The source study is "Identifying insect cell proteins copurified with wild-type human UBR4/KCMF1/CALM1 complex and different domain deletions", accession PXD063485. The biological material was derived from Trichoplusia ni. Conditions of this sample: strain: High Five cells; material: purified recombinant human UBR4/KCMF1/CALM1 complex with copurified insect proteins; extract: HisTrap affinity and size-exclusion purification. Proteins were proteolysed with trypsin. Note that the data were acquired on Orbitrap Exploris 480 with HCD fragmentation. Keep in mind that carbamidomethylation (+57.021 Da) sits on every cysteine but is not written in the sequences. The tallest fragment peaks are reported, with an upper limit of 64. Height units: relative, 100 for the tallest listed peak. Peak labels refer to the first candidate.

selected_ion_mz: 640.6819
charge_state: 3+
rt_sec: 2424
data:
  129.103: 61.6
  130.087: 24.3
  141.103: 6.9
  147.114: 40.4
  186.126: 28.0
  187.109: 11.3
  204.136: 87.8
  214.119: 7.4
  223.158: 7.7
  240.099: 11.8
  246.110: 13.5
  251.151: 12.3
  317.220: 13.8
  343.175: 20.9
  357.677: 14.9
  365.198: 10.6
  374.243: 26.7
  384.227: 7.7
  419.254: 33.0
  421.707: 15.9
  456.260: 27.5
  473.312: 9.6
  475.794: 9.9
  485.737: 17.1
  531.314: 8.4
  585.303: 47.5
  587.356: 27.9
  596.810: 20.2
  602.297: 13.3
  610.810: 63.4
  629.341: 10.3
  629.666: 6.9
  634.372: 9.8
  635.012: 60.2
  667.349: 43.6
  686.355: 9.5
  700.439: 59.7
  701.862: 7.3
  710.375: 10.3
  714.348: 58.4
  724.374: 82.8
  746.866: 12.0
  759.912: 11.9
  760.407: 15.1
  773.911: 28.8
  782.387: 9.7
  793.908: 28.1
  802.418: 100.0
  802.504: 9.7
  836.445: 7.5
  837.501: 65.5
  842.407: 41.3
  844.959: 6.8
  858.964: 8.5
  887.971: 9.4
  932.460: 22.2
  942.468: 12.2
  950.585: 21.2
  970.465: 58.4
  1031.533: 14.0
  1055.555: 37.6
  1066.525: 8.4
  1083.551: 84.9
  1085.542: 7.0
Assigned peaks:
* 147.114 = y1 +K
* 204.136 = y2 +G
* 317.220 = y3 +L
* 374.243 = y4 +G
* 473.312 = y5 +V
* 587.356 = y6 +N
* 700.439 = y7 +L
* 837.501 = y8 +H
* 419.254 = y8++
* 950.585 = y9 +L
* 475.794 = y9++
* 343.175 = b3 +RAD
* 456.260 = b4 +L
* 585.303 = b5 +E
* 714.348 = b6 +E
* 357.677 = b6++
* 842.407 = b7 +Q
* 421.707 = b7++
* 970.465 = b8 +Q
* 485.737 = b8++
* 1083.551 = b9 +L
* 610.810 = b10++ +H
* 667.349 = b11++ +L
* 724.374 = b12++ +N
* 773.911 = b13++ +V
* 802.418 = b14++ +G
* 858.964 = b15++ +L
* 129.103 = y1-H2O
* 130.087 = y1-NH3
* 186.126 = y2-H2O
* 187.109 = y2-NH3
* 531.314 = y10-NH3++
* 1066.525 = b9-NH3
* 602.297 = b10-NH3++
* 793.908 = b14-NH3++
* 686.355 = a6
* 942.468 = a8
* 1055.555 = a9
* 635.012 = parent-NH3+++
* 214.119 = internal-NV
* 223.158 = internal-LH-CO
* 251.151 = internal-LH
* 365.198 = internal-HLN
* 384.227 = internal-LNVG
Proposed sequence: RADLEEQQLHLNVGLGK 0.99
PTMs: none
Error: +0.7 ppm
Intensity explained: 87%
Protein: Dynein heavy chain, cytoplasmic (LOC113503403, A0A7E5WLB6)
Location: 3184-3200
Observed mass: 1919.024 Da
Residues the ladder does not order: R1-D3